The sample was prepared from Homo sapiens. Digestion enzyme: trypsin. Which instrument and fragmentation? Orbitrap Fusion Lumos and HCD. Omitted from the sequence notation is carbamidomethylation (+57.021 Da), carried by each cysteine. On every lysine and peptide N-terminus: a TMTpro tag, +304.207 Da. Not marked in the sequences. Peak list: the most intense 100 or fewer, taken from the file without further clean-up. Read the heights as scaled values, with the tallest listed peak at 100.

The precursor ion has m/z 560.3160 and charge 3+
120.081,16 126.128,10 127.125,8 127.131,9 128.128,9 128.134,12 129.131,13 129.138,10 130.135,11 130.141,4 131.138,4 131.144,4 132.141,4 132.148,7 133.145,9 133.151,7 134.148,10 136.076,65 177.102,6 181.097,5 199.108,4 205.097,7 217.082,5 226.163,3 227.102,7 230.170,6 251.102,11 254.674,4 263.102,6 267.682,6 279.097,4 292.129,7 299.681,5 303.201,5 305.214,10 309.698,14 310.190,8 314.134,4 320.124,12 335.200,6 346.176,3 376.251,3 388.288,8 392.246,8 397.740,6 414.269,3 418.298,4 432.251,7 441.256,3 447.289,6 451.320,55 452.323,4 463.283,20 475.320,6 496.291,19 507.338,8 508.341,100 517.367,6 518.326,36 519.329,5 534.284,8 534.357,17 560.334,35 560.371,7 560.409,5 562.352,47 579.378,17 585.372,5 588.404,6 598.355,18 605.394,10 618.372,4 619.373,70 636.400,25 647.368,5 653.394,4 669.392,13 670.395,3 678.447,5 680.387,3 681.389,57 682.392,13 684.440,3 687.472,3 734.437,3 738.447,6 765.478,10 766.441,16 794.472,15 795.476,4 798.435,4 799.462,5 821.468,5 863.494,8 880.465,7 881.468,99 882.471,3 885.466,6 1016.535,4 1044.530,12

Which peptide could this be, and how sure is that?
AAAYLSEAM(+15.99)K (prob. 0.99)

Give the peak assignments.
tag reporter (126.128) | tag reporter (127.125) | tag reporter (127.131) | tag reporter (128.128) | tag reporter (128.134) | tag reporter (129.131) | tag reporter (129.138) | tag reporter (130.135) | tag reporter (130.141) | tag reporter (131.138) | tag reporter (131.144) | tag reporter (132.141) | tag reporter (132.148) | tag reporter (133.145) | tag reporter (133.151) | tag reporter (134.148) | Y immonium (136.076) | y1++ (226.163) | y2-CH4SO++ (267.682) | y2++ (299.681) | y3-CH4SO++ (303.201) | cleaved tag (305.214) | y3++ (335.200) | b1+ (376.251) | b2+ (447.289) | y1+ (451.320) | y1+ isotope (452.323) | b3+ (518.326) | b3+ isotope (519.329) | y2-CH4SO+ (534.357) | y2+ (598.355) | y3-CH4SO+ (605.394) | a4+ (653.394) | y3+ (669.392) | y3+ isotope (670.395) | b4+ (681.389) | b4+ isotope (682.392) | y4-CH4SO+ (734.437) | b5+ (794.472) | b5+ isotope (795.476) | y4+ (798.435) | y5-CH4SO+ (821.468) | b6-H2O+ (863.494) | y5+ (885.466)